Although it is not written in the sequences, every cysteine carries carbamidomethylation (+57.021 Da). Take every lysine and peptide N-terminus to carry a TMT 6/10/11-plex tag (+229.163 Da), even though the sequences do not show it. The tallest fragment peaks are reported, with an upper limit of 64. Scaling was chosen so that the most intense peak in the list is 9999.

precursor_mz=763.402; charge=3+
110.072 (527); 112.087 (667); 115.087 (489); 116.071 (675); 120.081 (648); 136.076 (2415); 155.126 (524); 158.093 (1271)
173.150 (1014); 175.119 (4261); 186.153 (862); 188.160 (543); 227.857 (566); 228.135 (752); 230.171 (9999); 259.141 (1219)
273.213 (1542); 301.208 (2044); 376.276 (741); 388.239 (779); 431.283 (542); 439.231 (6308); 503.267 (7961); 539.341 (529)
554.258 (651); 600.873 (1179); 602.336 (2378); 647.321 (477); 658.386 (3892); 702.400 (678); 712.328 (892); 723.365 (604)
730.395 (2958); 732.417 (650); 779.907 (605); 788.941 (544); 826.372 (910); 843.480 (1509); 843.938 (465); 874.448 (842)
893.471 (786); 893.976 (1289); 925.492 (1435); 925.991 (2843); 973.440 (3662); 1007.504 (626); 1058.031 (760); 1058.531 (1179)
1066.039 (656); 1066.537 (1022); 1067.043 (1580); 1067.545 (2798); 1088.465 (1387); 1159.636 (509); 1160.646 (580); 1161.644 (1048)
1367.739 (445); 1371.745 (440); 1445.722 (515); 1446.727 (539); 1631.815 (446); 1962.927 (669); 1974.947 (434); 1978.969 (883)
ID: ASDVQIKDFNGTDYTR [0.99]
Mods: only the fixed ones | Molecular formula: C94[13C]8H160N24[15N]2O33 | Backbone bonds with an ion: 13 of 15 | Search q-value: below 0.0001 | Organism: Drosophila melanogaster
Identified fragments: cleaved tag = 230.171; b3 = 503.267; y3 = 439.231; y1 = 175.119; b8(2+) = 658.386; y8 = 973.440; b5 = 730.395; b13(2+) iso1 = 925.991; imm Y = 136.076; b4 = 602.336; b1 = 301.208; a1 = 273.213; b6 = 843.480; b13(2+) = 925.492; y9 = 1088.465; y13(2+) iso1 = 893.976; y1-17 = 158.093; y2-17 = 259.141; b7(2+) = 600.873; y7 = 826.372; y6 = 712.328; y13(2+) = 893.471; b2 = 388.239; int VQ = 228.135; a5 = 702.400; imm R-17 = 112.087; y4 = 554.258; imm F = 120.081; y11(2+) = 779.907; y10(2+) = 723.365; b10(2+) = 788.941; y10 iso1 = 1446.727; y10 = 1445.722; y12(2+) = 843.938

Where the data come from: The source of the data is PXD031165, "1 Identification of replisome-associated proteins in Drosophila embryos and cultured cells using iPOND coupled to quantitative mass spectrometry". The sample derives from Drosophila melanogaster. Experimental condition: extract: iPOND streptavidin pull-down of EdU-labelled nascent chromatin; multiplexed conditions: EdU pulse and thymidine chase replicates. Digestion was done with trypsin. Fragmentation mode: HCD.